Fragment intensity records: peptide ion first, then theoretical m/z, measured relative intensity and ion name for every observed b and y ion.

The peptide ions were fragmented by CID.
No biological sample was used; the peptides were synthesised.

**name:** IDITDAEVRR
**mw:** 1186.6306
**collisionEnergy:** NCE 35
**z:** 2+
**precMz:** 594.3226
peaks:
[175.119]=5 y1
[229.118]=3 b2
[315.688]=31 y5(2+)
[331.220]=1 y2
[342.202]=4 b3
[373.201]=21 y6(2+)
[423.725]=7 y7(2+)
[430.288]=8 y3
[443.250]=2 b4
[480.267]=100 y8(2+)
[507.267]=3 b9(2+)
[537.781]=7 y9(2+)
[558.277]=8 b5
[559.331]=4 y4
[629.314]=1 b6
[630.368]=19 y5
[745.395]=2 y6
[758.357]=2 b7
[846.443]=2 y7
[857.425]=1 b8
[959.527]=1 y8
[1013.526]=11 b9
[1074.554]=1 y9

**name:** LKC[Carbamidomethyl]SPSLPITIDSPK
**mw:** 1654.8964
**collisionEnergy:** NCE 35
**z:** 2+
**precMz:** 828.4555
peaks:
[242.186]=4 b2
[244.166]=1 y2
[331.198]=11 y3
[387.224]=1 y7(2+)
[402.217]=16 b3
[442.239]=2 b8(2+)
[446.225]=5 y4
[489.249]=13 b4
[492.292]=2 y9(2+)
[549.305]=4 b10(2+)
[559.309]=4 y5
[584.335]=7 y11(2+)
[586.302]=6 b5
[660.356]=12 y6
[663.360]=3 b12(2+)
[673.334]=5 b6
[707.866]=8 y13(2+)
[755.403]=6 b14(2+)
[771.913]=25 y14(2+)
[773.440]=4 y7
[786.418]=42 b7
[870.493]=64 y8
[883.471]=2 b8
[983.577]=8 y9
[996.555]=7 b9
[1070.609]=9 y10
[1097.602]=3 b10
[1167.662]=100 y11
[1210.686]=7 b11
[1254.694]=48 y12
[1325.713]=23 b12
[1412.745]=5 b13
[1414.725]=62 y13
[1509.798]=1 b14
[1542.820]=1 y14

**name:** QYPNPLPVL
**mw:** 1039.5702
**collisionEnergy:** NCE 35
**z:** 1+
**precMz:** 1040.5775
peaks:
[292.129]=1 b2
[328.223]=6 y3
[389.182]=1 b3
[441.307]=2 y4
[503.225]=2 b4
[538.360]=22 y5
[600.278]=1 b5
[652.403]=2 y6
[713.362]=54 b6
[749.456]=100 y7
[810.414]=2 b7
[909.483]=24 b8
[912.519]=3 y8